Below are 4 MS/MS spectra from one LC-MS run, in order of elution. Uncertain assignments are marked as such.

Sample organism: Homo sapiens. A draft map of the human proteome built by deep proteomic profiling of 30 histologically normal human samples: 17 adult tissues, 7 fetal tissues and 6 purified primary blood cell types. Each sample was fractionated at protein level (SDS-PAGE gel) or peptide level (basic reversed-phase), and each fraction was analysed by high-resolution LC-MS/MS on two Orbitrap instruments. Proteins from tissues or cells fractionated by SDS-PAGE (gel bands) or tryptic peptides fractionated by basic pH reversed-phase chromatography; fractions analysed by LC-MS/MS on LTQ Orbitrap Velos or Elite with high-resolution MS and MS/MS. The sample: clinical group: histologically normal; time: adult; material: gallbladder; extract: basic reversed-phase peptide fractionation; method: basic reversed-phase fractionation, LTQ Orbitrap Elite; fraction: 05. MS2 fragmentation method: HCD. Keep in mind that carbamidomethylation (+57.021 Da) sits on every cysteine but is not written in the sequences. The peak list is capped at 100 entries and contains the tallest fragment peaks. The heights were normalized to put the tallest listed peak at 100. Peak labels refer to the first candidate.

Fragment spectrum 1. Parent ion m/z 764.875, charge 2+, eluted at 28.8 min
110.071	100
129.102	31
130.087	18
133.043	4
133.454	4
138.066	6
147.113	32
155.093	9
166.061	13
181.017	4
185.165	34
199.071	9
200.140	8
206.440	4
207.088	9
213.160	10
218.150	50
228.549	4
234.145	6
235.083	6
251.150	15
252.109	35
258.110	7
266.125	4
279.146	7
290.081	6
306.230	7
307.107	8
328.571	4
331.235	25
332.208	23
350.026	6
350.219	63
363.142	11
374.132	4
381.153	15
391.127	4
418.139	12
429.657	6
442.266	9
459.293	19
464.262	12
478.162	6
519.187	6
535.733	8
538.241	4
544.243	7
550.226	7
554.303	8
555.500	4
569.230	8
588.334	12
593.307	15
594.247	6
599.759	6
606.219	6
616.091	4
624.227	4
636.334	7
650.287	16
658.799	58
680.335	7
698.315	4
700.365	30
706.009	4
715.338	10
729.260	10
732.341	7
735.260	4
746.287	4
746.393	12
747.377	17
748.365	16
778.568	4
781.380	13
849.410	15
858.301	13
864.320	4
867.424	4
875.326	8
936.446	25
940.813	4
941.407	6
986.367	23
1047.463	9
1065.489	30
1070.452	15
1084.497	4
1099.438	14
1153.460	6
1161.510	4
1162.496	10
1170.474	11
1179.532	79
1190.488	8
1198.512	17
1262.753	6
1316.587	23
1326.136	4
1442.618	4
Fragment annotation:
147.113: y1
218.150: y2
331.235: y3
459.293: y4
588.334: y5
748.365: y6
849.410: y7
936.446: y8
1065.489: y9
1179.532: y10
1316.587: y11
658.799: y11^2
715.338: y12^2
213.160: b2
350.219: b3
464.262: b4
593.307: b5
680.335: b6
781.380: b7
941.407: b8
1070.452: b9
535.733: b9^2
1198.512: b10
599.759: b10^2
129.102: y1-H2O
130.087: y1-NH3
200.140: y2-H2O
442.266: y4-NH3
1161.510: y10-H2O
1162.496: y10-NH3
650.287: y11-NH3^2
332.208: b3-H2O
185.165: a2
251.150: internal IH
252.109: internal HN
258.110: internal EQ
290.081: internal CE
363.142: internal HNE-H2O
381.153: internal HNE
391.127: internal TCE
418.139: internal CEQ
478.162: internal ESTC
519.187: internal TCEQ
110.071: imm H
133.043: imm C(cam)
First choice: VIHNESTCEQLAK - 99%
Modified residues: only the fixed ones
Backbone bonds with an ion: 12 of 12
Protein match: Angiotensinogen (AGT, P01019)
Residues the ladder does not order: none

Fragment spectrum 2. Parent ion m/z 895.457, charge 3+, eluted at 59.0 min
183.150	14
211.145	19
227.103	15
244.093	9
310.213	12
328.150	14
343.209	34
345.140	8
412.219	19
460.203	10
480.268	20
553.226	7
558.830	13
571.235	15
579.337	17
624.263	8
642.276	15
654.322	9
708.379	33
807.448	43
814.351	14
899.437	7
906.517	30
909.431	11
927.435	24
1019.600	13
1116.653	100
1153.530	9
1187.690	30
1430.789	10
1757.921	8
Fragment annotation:
343.209: y3
480.268: y4
579.337: y5
708.379: y6
807.448: y7
906.517: y8
1019.600: y9
1116.653: y10
558.830: y10^2
1187.690: y11
1430.789: y13
1757.921: y16
412.219: b4
654.322: b7
814.351: b8
927.435: b9
1153.530: b11
909.431: b9-H2O
899.437: a9
183.150: internal LP-CO
211.145: internal LP
227.103: internal PE
244.093: internal N[Deamidated]Q
310.213: internal PLV
328.150: internal PET
345.140: internal TN[Deamidated]Q
571.235: internal PETN[Deamidated]Q
642.276: internal PETN[Deamidated]QA
First choice: PSVQGGQCLPETN[Deamidated]QAPLVVEVHPAR - 50% / PSVQGGQCLPETNQ[Deamidated]APLVVEVHPAR - 45%
These differ only in where the modification sits.
Protein match: Basement membrane-specific heparan sulfate proteoglycan core protein (HSPG2, P98160)

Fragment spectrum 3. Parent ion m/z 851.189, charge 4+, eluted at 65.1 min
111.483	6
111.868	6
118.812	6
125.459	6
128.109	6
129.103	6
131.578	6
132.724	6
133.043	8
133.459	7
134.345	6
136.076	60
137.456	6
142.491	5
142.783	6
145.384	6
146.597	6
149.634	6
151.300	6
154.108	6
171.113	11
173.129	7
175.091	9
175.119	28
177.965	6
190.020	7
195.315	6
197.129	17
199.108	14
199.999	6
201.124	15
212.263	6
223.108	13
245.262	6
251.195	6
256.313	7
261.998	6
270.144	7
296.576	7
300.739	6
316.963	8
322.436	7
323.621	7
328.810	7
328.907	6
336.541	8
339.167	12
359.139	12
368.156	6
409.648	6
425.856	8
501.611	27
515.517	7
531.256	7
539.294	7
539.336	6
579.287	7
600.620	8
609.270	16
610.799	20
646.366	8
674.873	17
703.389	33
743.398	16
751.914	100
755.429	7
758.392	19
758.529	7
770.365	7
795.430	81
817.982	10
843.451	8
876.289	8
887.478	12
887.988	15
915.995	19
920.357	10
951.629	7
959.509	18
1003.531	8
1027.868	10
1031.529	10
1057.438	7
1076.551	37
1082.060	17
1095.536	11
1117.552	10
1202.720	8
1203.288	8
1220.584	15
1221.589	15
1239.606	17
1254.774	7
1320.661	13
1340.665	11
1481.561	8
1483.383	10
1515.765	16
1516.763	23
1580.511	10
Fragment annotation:
175.119: y1
131.578: y2^2
646.366: y12^2
674.873: y13^2
703.389: y14^2
751.914: y15^2
501.611: y15^3
795.430: y16^2
887.478: y18^2
915.995: y19^2
959.509: y20^2
1031.529: y22^2
1082.060: y23^2
1076.551: b10
1239.606: b11
1340.665: b12
743.398: y15-NH3^2
843.451: y17-NH3^2
1221.589: b11-H2O
1095.536: b23-H2O^2
173.129: internal SL-CO
201.124: internal SL
136.076: imm Y
First choice: ASYPPRGFSLYTGSSGALSPGGPQAQIAPRPASR - 90%
Modified residues: none
Backbone bonds with an ion: 13 of 33
Protein match: EMILIN-1 (EMILIN1, Q9Y6C2)
Residues the ladder does not order: A1-L10, G13-S14, A17-L18, P23-A32

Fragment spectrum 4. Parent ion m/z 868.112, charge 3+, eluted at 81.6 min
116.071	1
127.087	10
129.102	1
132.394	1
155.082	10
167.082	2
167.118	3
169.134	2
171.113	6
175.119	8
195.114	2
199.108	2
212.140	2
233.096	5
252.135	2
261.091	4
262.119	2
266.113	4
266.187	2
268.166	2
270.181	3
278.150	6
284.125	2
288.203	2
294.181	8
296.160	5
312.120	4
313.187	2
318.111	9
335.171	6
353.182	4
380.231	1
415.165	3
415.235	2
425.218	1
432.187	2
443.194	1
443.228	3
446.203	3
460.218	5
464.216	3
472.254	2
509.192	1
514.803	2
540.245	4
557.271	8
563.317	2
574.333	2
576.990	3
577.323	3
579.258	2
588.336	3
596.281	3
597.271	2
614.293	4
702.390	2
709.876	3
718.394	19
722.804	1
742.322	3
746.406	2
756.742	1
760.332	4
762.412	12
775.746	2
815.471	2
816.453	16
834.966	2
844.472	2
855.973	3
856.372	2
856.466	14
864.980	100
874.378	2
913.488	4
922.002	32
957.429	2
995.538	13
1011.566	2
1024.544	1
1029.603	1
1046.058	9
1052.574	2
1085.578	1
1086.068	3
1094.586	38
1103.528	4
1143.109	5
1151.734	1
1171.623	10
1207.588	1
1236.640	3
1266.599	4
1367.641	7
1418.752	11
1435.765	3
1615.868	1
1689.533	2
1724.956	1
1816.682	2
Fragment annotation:
175.119: y1
574.333: y6
702.390: y7
815.471: y8
514.803: y10^2
588.336: y11^2
718.394: y13^2
816.453: y15^2
864.980: y16^2
922.002: y17^2
995.538: y18^2
1046.058: y19^2
1094.586: y20^2
1143.109: y21^2
762.412: y21^3
1171.623: y22^2
261.091: b2
318.111: b3
415.165: b4
760.332: b7
874.378: b8
1011.566: y10-NH3
1418.752: y13-NH3
709.876: y13-NH3^2
855.973: y16-H2O^2
856.466: y16-NH3^2
913.488: y17-NH3^2
1085.578: y20-H2O^2
1086.068: y20-NH3^2
742.322: b7-H2O
856.372: b8-H2O
233.096: a2
127.087: internal GP-CO
155.082: internal GP
167.118: internal PP-CO
171.113: internal GL
195.114: internal PP
199.108: internal PT
252.135: internal GPP
262.119: internal FN
266.113: internal EGP-H2O
278.150: internal PPT-H2O
284.125: internal EGP
294.181: internal PPV
296.160: internal PPT
353.182: internal GPPT
443.228: internal PPTF
460.218: internal PTFN
557.271: internal PPTFN
First choice: MEGPPTFNPPVPYFGRLQGGLTAR - 99%
Modified residues: none
Backbone bonds with an ion: 15 of 23
Protein match: Galectin-4 (LGALS4, P56470)
Residues the ladder does not order: M1-E2, P10-V11, P12-Y13, G15-R16, G19-A23